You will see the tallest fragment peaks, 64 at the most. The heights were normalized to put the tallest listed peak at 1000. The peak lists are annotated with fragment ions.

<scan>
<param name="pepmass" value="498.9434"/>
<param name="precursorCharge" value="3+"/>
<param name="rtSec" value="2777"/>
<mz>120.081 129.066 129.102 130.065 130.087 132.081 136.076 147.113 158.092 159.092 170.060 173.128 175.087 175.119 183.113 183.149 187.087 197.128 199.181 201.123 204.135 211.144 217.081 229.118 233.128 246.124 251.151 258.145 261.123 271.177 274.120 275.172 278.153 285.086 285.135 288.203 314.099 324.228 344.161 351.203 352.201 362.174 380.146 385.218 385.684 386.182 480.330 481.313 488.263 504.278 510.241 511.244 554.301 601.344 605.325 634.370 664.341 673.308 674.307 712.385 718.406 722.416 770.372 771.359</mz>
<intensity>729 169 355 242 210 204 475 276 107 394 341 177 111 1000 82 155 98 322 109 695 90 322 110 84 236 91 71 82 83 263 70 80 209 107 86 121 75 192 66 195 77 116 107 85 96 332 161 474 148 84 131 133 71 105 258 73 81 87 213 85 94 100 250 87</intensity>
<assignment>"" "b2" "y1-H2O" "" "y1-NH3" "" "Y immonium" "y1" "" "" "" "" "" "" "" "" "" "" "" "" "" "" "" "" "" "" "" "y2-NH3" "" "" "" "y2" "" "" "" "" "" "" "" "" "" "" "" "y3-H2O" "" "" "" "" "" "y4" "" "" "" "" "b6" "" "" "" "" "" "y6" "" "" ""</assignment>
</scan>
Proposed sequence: GALSLYTALTTQQK, good, 90%
Mods: none; Calculated mass: 1493.8090 Da; Precursor mass error: -0.4 ppm; Explained intensity: 18%; Backbone bonds with an ion: 6 of 13; Organism: Mus musculus; Peptide ends: one end was not made by the enzyme; Order taken from the database: G1-A2, L3-Y6, T7-A8, L9-T10, T11-Q12

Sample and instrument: The analysed material came from Mus musculus. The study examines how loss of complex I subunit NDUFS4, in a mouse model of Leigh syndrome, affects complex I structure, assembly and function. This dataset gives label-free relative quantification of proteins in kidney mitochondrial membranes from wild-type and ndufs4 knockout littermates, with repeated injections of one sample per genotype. Sample conditions: material: kidney mitochondrial membranes; genotype: wild type; health: healthy; time: age 4-5 weeks. Peptides were produced with trypsin as the protease. Instrument: Q Exactive HF (fragmentation by HCD).